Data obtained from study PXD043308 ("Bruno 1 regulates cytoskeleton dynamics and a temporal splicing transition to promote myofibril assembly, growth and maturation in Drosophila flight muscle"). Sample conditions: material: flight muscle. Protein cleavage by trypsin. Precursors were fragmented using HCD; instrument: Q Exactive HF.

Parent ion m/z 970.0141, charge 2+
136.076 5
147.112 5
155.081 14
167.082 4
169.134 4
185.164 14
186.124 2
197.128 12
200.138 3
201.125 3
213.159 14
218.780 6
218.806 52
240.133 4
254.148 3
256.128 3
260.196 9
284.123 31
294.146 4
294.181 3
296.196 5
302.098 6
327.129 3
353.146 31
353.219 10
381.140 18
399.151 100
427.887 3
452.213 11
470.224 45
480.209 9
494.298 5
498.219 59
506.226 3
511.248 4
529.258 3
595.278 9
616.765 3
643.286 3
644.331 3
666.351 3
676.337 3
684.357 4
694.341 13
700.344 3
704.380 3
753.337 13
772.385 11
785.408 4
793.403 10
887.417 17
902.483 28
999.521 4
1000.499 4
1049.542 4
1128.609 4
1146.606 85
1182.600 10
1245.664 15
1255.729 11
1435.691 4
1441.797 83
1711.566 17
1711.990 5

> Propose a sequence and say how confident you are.
- PGEDVPVVPFPTSLEDLK	90%

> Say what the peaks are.
147.112 [y1] | 260.196 [y2] | 704.380 [y6] | 902.483 [y8] | 1049.542 [y9] | 1146.606 [y10] | 1245.664 [y11] | 1441.797 [y13] | 155.081 [b2] | 284.123 [b3] | 399.151 [b4] | 498.219 [b5] | 595.278 [b6] | 694.341 [b7] | 793.403 [b8] | 381.140 [b4-H2O] | 480.209 [b5-H2O] | 676.337 [b7-H2O] | 256.128 [a3] | 470.224 [a5] | 169.134 [internal-VP-CO] | 197.128 [internal-VP] | 201.125 [internal-SL] | 296.196 [internal-VPV] | 302.098 [internal-GED]

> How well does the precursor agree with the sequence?
Error in ppm: +7.8 (calculated m/z 970.0066).

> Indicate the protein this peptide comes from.
MICOS complex subunit (Mic26-27, Q9VEY5), residues 190 to 207.

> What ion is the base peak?
The peak at m/z 399.151 is b4: the first 4 residues (PGED), charge 1+.

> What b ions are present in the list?
b2, b3, b4, b5, b6, b7 and b8.